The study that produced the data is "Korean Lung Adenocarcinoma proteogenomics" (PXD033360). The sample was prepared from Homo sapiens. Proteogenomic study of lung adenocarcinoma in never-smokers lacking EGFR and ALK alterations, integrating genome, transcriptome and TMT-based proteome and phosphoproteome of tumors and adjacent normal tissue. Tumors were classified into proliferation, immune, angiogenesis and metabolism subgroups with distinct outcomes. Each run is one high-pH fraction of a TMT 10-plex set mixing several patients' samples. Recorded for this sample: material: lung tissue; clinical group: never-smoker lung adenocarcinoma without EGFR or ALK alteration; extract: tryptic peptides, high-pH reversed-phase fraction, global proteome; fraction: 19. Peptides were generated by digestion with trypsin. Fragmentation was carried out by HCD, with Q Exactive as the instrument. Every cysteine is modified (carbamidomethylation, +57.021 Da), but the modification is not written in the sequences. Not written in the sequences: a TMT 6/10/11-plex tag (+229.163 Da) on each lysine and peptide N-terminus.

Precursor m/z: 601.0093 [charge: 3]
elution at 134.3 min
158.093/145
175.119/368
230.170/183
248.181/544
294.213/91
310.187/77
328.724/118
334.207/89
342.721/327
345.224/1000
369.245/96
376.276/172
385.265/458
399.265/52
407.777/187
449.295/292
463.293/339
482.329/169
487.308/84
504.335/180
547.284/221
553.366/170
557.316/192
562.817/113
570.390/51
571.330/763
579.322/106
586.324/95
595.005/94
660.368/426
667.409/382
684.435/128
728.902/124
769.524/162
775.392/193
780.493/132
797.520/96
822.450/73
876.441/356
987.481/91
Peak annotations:
175.12	y1
345.22	y3
547.28	y5
660.37	y6
775.39	y7
876.44	y8
570.39	b3
684.44	b4
342.72	b4(2+)
797.52	b5
399.27	b5(2+)
463.29	b6(2+)
571.33	b8(2+)
728.90	b11(2+)
158.09	y1-NH3
987.48	y9-NH3
482.33	b2-NH3
553.37	b3-NH3
667.41	b4-NH3
334.21	b4-NH3(2+)
780.49	b5-NH3
562.82	b8-NH3(2+)
769.52	a5
595.01	p-H2O(3+)
230.17	intact tag
Top hit: RIANLQTDLSDGLR
Probability correct: 99%
Mods: only the fixed ones; Error: +0.2 ppm; Bond coverage: 9 of 13; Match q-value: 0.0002; Order taken from the database: R1-A3, S10-D11, G12-L13